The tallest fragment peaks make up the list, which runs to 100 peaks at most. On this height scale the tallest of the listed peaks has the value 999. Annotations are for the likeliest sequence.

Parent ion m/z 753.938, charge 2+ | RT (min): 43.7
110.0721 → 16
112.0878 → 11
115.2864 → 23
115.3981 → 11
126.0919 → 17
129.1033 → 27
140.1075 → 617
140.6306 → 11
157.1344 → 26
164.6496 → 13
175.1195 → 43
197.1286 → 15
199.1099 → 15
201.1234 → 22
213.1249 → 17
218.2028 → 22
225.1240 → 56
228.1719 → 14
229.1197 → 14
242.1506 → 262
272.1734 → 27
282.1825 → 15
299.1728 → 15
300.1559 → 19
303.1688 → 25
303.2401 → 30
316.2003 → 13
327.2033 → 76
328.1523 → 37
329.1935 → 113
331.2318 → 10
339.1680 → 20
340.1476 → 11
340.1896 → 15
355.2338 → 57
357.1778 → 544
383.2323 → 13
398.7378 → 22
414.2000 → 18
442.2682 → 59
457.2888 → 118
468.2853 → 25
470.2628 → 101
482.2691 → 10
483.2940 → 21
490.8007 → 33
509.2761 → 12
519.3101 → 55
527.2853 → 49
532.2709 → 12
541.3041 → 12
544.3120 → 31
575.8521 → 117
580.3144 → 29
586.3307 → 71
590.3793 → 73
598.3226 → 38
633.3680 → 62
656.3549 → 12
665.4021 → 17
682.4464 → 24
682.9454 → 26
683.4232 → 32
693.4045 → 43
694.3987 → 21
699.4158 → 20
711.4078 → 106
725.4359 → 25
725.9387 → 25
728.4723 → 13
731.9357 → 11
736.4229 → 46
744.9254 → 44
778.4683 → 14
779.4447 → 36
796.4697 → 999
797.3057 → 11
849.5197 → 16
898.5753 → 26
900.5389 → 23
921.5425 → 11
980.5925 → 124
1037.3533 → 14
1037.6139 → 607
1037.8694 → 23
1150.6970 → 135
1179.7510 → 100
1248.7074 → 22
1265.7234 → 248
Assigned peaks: y1 +R (175.1195); y2 +P (272.1734); y3 +G (329.1935); y4 +K (457.2888); y5 +E (586.3307); y6 +I (699.4158); y7 +P (796.4697); y7 2+ (398.7378); y8 +K[Propionyl] (980.5925); y8 2+ (490.8007); y9 +G (1037.6139); y9 2+ (519.3101); y10 +I (1150.6970); y10 2+ (575.8521); y11 +D (1265.7234); y11 2+ (633.3680); b2 +GK[Propionyl] (242.1506); b3 +D (357.1778); b4 +I (470.2628); b5 +G (527.2853); b6 +K[Propionyl] (711.4078); b8 +PI (921.5425); y7-NH3 (779.4447); y11-NH3 (1248.7074); b2-NH3 (225.1240); b3-H2O (339.1680); b3-NH3 (340.1476); b5-H2O (509.2761); a4 (442.2682); precursor-H2O 2+ (744.9254); DI-CO internal (201.1234); DI internal (229.1197); K[Propionyl]P internal (282.1825); K[Propionyl]D internal (300.1559); PIE internal (340.1896); IGK[Propionyl] internal (355.2338); PIEK internal (468.2853); immonium R-NH3 (112.0878)
Top hit: GK[Propionyl]DIGK[Propionyl]PIEKGPR
Confidence in the match: 90%
Modifications: propionylation on K2 and propionylation on K6; Molecular formula: C67H115N19O20; Calculated monoisotopic mass: 1505.8566 Da; Intensity explained: 70%; Cleavages seen: 11 of 12; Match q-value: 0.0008; Protein: Endothelial differentiation-related factor 1 (EDF1, O60869); Location: 134-146; Observed mass: 1505.861 Da; Residues the ladder does not order: G1-K2

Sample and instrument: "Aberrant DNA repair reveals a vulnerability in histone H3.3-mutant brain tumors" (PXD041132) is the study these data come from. The sample derives from Homo sapiens. Experimental condition: strain: U2OS; material: cells (histone gel bands from total extract). enzyme=trypsin. How were the spectra acquired? On Q Exactive HF, using HCD.